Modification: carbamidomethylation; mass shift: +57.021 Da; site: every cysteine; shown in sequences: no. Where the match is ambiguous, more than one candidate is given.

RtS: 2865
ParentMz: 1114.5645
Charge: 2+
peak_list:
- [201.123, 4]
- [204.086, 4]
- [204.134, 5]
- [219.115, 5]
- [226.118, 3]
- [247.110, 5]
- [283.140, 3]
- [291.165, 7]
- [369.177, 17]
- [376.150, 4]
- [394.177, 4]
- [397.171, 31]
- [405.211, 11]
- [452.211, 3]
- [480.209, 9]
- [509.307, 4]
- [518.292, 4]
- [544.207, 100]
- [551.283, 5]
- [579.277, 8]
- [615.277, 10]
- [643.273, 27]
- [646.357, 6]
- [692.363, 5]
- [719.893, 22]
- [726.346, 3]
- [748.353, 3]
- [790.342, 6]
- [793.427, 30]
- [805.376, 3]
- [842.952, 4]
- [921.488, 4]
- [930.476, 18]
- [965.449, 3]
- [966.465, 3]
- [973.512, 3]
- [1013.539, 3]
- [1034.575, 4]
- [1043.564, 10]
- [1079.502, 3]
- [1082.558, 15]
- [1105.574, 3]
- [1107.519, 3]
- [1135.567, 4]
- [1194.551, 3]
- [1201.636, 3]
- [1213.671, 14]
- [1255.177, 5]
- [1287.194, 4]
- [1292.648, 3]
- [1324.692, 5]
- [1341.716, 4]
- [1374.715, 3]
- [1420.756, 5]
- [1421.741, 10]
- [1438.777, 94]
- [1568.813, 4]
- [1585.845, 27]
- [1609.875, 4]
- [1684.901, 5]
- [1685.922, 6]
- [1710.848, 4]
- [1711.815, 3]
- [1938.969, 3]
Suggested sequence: [Gln->pyro-Glu]-QGDIM[Oxidation]VFPQGLLHFQINSGK
Reliability: 0.99
Lower-ranked matches: -
Mods: cyclisation to pyroglutamate on the N-terminus and oxidation on M5; Elemental formula: C101H154N26O29S; Calculated mass: 2227.1096 Da; Observed mass: 2227.114 Da
What each peak is: y2 = 204.13, int M[Oxidation]V-CO = 219.12, int PQ = 226.12, int M[Oxidation]V = 247.11, int PQG = 283.14, y3 = 291.17, a4 = 369.18, int DIM[Oxidation] = 376.15, int M[Oxidation]VF = 394.18, b4 = 397.17, y4 = 405.21, b5-CH4SO = 480.21, int PQGLL = 509.31, y5 = 518.29, b5 = 544.21, b6-CH4SO = 579.28, a6 = 615.28, b6 = 643.27, y6 = 646.36, y13 2+ = 719.89, b7-CH4SO = 726.35, b7 = 790.34, y7 = 793.43, y15 2+ = 842.95, y8 = 930.48, y9 = 1043.56, parent-CH4SO 2+ = 1082.56, y11 = 1213.67, y12-NH3 = 1324.69, y12 = 1341.72, y13-H2O = 1420.76, y13-NH3 = 1421.74, y13 = 1438.78, y14-NH3 = 1568.81, y14 = 1585.85, y15 = 1684.90, b15 = 1710.85

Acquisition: Source species: Nicotiana benthamiana. The sample: material: leaf; treatment: biotin labelling; extract: streptavidin enrichment of biotinylated proteins. The enzyme used for digestion was trypsin. The instrument was Q Exactive, and the fragmentation method was HCD.